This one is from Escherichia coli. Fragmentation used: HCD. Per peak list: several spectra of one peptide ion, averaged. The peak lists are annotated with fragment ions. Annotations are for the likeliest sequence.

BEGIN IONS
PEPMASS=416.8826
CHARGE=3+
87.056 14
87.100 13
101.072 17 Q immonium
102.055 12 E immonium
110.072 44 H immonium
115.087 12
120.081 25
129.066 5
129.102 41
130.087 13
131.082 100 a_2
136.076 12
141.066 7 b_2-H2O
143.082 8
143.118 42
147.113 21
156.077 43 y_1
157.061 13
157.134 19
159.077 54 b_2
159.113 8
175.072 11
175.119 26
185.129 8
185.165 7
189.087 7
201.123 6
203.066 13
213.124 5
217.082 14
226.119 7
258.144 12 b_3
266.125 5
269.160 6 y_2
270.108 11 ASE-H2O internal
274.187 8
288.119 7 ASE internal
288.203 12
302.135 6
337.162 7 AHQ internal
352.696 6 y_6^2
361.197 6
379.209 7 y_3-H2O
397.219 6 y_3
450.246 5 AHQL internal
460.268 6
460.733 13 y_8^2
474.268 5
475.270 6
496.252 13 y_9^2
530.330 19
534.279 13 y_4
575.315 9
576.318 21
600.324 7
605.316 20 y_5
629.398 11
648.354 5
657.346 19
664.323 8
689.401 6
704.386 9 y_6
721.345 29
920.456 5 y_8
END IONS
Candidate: SAVASEVAHQLH
Assignment confidence: 0.99
PTMs: none; Molecular formula: C53H85N17O18; Theoretical neutral mass: 1247.6258 Da; Explained intensity: 44%; Protein's organism: Escherichia coli; Order taken from the database: S1-A2, S5-E6